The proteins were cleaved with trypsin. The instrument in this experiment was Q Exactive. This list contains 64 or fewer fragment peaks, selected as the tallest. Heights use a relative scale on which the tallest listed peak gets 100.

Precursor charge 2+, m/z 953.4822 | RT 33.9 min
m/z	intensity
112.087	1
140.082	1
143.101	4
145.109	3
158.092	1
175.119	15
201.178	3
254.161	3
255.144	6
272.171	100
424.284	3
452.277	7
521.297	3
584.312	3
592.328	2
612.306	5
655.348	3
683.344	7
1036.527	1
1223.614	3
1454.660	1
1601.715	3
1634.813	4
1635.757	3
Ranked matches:
  [iTRAQ8plex]-FC[Carbamidomethyl]APAGQC[Carbamidomethyl]PIIDPR [probable, 90%]
Modifications: an iTRAQ 8-plex tag on the N-terminus, carbamidomethylation on C2 and carbamidomethylation on C8 | Molecular formula: C76[13C]7H132N23[15N]O23S2 | Precursor mass error: -2.4 ppm | Share of listed intensity explained: 88% | Bonds covered: 6 of 13 | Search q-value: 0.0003 | Protein match: phosphoenolpyruvate carboxykinase (GTP) (A0A499PP01) | Location: 414-427 | Organism: Ctenopharyngodon idella | Neutral mass: 1904.950 Da | Order not fixed by the main ion series: P4-Q7, C8-D12
Fragment assignments:
112.087: Imm-R-NH3
158.092: y(1)-NH3
175.119: y(1)
254.161: y(2)-H2O
255.144: y(2)-NH3
272.171: y(2)
424.284: a(1)
452.277: b(1)
584.312: a(2)
612.306: b(2)
655.348: a(3)
683.344: b(3)
1036.527: b(7)
1223.614: y(11)
1454.660: y(13)
1634.813: b(12)